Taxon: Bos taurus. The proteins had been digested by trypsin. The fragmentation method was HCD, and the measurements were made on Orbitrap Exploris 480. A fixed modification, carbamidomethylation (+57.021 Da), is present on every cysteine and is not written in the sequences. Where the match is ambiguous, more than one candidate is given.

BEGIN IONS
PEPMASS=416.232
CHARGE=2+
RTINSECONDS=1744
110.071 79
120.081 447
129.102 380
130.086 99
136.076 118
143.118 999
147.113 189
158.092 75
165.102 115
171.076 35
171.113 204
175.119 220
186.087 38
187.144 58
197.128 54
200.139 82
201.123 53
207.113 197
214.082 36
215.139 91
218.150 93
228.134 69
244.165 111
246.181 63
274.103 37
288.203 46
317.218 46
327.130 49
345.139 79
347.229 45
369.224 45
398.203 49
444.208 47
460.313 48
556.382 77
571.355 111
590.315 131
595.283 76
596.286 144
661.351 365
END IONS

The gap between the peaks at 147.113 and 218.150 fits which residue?
gap=71.037; residue=alanine (A); residue mass=71.037

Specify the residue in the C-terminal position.
That is lysine (K).

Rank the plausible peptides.
GIAGTDVAK - very strong

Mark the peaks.
147.11,y1 +K
218.15,y2 +A
317.22,y3 +V
590.32,y6 +GTD
661.35,y7 +A
171.11,b2 +GI
129.10,y1-H2O
130.09,y1-NH3
200.14,y2-H2O
201.12,y2-NH3
143.12,a2
274.10,internal GTD
345.14,internal AGTD

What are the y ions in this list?
y1, y2, y3, y6 and y7.

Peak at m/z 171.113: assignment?
For m/z 171.113, the assignment is b2: the first 2 residues (GI), charge 1+.

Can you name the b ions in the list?
b2.

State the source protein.
Plasma membrane calcium-transporting ATPase 4 (ATP2B4, D3K0R6), residues 803 to 811 (shared; other genes: 5).